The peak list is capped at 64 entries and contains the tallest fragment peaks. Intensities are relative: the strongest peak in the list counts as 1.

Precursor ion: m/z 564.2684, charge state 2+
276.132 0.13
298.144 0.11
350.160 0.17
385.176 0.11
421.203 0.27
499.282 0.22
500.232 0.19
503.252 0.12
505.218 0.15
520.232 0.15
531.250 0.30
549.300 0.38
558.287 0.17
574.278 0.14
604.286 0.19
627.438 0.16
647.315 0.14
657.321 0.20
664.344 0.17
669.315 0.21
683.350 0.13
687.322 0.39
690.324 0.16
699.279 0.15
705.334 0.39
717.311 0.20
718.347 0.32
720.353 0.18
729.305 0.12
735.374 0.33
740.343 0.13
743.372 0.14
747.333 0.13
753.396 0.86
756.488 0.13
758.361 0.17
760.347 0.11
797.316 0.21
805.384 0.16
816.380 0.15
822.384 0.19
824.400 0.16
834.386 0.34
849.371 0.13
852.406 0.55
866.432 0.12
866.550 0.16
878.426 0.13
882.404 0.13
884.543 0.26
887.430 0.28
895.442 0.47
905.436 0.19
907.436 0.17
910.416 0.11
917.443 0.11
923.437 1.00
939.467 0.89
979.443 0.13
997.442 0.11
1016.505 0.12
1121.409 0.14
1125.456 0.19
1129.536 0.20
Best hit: GMWKTTFAW (confidence 0.99)
Matched intensity: 42%; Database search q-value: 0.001; Observed mass: 1126.522 Da; Residues whose order the peaks leave open: G1-M2, K4-T5
Explained peaks:
| m/z | ion |
|---|---|
| 923.437 | b_8 |
| 939.467 | y_7 |
| 753.396 | y_6 |
| 852.406 | b_7 |
| 895.442 | a_8 |
| 705.334 | b_6 |
| 687.322 | b_6-H2O |
| 834.386 | b_7-H2O |
| 735.374 | y_6-H2O |
| 421.203 | internal-TTFA |
| 604.286 | b_5 |
| 905.436 | b_8-H2O |
| 824.400 | a_7 |
| 276.132 | y_2 |

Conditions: Sample from Homo sapiens. Sample conditions: material: pleural effusion cells; clinical group: epithelioid malignant pleural mesothelioma; extract: HLA class I peptides (W6/32 immunoprecipitation). Peptides analyzed as is, no protease digest. The instrument used was Bruker Daltonics timsTOF series.